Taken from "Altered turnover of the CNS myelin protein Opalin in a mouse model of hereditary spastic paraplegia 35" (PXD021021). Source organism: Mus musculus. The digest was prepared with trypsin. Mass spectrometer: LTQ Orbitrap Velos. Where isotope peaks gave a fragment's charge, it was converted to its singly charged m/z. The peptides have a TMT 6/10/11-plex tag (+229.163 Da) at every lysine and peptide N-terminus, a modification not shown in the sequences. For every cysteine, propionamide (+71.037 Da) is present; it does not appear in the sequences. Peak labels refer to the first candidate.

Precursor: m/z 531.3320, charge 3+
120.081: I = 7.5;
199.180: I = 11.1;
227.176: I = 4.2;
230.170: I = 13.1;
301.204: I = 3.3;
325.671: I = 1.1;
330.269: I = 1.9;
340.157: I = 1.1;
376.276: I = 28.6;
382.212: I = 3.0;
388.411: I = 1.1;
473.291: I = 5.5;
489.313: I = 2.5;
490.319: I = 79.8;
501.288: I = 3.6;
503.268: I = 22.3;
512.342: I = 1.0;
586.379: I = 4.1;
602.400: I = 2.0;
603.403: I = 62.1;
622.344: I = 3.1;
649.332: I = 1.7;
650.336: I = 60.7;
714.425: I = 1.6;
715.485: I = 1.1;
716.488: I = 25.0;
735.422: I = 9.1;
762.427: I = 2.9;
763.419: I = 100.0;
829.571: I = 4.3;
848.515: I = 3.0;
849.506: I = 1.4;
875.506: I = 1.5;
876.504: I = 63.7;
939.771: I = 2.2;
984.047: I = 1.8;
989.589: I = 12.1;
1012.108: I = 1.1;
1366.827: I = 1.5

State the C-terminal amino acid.
K, lysine.

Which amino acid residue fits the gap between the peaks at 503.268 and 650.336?
The residue matching the gap of 147.068 is phenylalanine (F), residue mass 147.068.

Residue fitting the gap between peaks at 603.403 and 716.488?
The gap comes to 113.085. The residue that fits is leucine or isoleucine (L/I), residue mass 113.084.

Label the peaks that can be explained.
Imm-F 120.081, int LL-CO 199.180, int LL 227.176, cleaved tag 230.170, b1 301.204, y1 376.276, y2-NH3 473.291, y2 490.319, b3 503.268, y3-NH3 586.379, y3 603.403, a4 622.344, b4 650.336, y4 716.488, a5 735.422, b5 763.419, y5 829.571, b6 876.504, b7 989.589

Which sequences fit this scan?
ASDFLLLLNK
Assignment confidence: secure, 99%

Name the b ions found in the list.
b1, b3, b4, b5, b6 and b7.

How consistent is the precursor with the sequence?
theoretical_mz=531.3323; error=-0.6 ppm.

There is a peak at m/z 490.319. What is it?
The annotation at m/z 490.319 is y2, which stands for the last 2 residues (NK), charge 1+.

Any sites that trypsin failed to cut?
None were missed.